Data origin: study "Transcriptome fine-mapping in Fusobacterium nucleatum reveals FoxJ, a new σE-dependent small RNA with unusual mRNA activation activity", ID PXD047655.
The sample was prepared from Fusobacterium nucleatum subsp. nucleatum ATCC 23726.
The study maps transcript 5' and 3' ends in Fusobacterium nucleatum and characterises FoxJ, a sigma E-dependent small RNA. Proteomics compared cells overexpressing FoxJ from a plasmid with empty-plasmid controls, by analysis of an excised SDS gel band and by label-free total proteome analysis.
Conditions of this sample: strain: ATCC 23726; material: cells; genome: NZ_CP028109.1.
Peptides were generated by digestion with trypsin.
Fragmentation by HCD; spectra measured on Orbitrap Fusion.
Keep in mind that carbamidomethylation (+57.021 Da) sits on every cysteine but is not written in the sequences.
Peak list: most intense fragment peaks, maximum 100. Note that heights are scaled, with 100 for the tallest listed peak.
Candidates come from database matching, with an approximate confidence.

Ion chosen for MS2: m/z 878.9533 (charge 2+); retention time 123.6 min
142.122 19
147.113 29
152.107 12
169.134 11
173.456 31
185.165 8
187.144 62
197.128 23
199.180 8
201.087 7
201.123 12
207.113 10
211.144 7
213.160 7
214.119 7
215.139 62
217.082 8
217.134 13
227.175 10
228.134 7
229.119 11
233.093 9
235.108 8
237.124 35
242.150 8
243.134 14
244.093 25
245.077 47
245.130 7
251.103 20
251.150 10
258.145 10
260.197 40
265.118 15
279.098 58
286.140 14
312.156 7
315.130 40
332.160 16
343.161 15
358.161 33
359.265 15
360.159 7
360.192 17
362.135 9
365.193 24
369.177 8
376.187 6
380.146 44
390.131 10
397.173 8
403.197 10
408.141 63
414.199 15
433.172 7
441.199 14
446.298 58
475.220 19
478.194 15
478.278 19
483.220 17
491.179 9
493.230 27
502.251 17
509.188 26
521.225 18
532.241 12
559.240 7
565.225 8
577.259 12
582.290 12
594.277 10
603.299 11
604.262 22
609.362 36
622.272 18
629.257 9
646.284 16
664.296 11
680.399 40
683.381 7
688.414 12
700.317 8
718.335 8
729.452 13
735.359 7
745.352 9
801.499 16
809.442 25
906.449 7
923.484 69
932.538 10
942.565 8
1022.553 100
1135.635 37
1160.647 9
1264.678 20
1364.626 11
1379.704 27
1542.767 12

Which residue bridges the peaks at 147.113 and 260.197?
The spacing comes out at 113.084. That corresponds to leucine or isoleucine (L/I), residue mass 113.084.

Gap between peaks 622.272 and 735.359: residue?
The two peaks differ by 113.087; this matches leucine or isoleucine (L/I), residue mass 113.084.

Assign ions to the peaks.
{"147.11": "y(1)", "260.20": "y(2)", "359.27": "y(3)", "446.30": "y(4)", "609.36": "y(5)", "680.40": "y(6)", "809.44": "y(7)", "923.48": "y(8)", "1022.55": "y(9)", "1135.64": "y(10)", "1264.68": "y(11)", "1379.70": "y(12)", "1542.77": "y(13)", "215.14": "b(2)", "493.23": "b(4)", "622.27": "b(5)", "735.36": "b(6)", "197.13": "b(2)-H2O", "360.19": "b(3)-H2O", "475.22": "b(4)-H2O", "604.26": "b(5)-H2O", "187.14": "a(2)", "594.28": "a(5)", "185.17": "int IV-CO", "201.09": "int EA", "207.11": "int AY-CO", "213.16": "int IV", "214.12": "int VN", "217.08": "int DE-CO", "233.09": "int YS-H2O", "235.11": "int AY", "237.12": "int TY-CO", "243.13": "int EI", "244.09": "int NE", "245.08": "int DE", "251.10": "int YS", "265.12": "int TY", "279.10": "int YD", "315.13": "int NEA", "343.16": "int VNE", "358.16": "int DEI", "362.14": "int TYD-H2O", "380.15": "int TYD", "390.13": "int YDE-H2O", "408.14": "int YDE", "414.20": "int VNEA", "478.19": "int NEAY", "509.19": "int TYDE", "521.23": "int YDEI"}

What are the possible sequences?
1. LTYDEIVNEAYSVIK | very high